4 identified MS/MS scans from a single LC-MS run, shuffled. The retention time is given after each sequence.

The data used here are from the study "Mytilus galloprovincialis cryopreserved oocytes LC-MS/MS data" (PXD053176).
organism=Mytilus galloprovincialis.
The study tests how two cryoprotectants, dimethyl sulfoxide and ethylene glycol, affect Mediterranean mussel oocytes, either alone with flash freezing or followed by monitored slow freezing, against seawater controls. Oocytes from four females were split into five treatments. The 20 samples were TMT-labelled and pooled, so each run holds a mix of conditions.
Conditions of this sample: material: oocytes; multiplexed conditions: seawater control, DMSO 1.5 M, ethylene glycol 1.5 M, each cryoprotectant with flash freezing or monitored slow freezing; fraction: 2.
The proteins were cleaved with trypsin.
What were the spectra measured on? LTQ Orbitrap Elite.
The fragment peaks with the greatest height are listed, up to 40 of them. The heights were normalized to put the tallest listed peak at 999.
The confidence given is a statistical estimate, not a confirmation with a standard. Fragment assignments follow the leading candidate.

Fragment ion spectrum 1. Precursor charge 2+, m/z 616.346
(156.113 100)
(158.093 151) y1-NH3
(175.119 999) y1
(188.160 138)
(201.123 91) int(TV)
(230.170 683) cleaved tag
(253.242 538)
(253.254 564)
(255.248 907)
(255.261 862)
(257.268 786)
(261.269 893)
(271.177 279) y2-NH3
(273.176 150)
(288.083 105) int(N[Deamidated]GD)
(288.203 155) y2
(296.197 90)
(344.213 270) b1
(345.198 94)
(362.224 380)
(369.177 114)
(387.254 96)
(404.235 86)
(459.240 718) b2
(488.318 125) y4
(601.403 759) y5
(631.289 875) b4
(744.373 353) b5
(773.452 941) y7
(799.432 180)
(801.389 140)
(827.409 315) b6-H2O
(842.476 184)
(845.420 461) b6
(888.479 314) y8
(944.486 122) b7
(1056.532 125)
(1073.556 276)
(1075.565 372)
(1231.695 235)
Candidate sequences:
1) [TMT6plex]-NN[Deamidated]GDLTVIR	confident, 99%
Elution time: 91.8 minutes

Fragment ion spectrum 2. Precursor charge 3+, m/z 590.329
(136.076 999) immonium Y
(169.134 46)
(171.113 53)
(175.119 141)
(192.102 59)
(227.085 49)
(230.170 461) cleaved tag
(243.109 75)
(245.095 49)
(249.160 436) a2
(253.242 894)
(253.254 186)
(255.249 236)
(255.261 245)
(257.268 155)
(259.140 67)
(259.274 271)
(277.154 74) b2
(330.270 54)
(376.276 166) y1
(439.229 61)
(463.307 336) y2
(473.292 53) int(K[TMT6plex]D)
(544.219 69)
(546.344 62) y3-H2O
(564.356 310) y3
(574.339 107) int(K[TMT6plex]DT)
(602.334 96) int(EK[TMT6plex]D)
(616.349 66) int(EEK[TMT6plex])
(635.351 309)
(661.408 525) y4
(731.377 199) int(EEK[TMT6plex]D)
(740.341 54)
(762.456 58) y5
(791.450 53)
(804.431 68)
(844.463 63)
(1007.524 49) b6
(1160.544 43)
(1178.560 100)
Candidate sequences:
1) YLEEK[TMT6plex]DTPTSK[TMT6plex]	confident, 99%
Elution time: 70.4 minutes

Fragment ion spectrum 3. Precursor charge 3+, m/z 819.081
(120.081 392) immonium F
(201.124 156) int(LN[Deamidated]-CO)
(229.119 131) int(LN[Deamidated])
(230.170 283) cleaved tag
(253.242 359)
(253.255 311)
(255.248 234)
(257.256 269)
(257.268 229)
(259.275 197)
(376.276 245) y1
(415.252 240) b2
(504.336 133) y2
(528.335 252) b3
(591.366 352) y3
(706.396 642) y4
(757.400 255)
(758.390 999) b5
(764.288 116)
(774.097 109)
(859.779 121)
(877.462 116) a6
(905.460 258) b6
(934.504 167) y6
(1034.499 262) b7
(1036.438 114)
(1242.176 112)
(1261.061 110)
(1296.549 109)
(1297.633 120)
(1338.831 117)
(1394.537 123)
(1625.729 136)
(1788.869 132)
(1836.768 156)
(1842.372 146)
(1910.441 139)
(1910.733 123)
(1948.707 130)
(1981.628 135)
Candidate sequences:
1) [TMT6plex]-GQLN[Deamidated]DFESTADIDIN[Deamidated]SQK[TMT6plex]	probable, 95%
Elution time: 135.8 minutes

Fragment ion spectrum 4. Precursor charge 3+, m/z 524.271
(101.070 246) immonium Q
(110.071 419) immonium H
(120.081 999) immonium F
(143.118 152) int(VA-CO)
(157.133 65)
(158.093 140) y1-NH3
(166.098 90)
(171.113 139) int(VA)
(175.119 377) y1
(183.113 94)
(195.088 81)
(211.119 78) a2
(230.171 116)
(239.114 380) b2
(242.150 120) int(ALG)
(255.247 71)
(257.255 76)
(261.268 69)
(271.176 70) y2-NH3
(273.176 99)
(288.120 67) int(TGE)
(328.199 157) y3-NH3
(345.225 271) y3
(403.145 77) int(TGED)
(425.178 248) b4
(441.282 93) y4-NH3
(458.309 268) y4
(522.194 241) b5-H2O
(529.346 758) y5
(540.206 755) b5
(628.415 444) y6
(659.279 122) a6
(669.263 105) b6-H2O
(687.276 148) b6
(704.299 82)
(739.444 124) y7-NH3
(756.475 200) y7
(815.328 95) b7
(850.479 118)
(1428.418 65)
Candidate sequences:
1) HTGEDFQQVALGLR	confident, 99%
Elution time: 100.3 minutes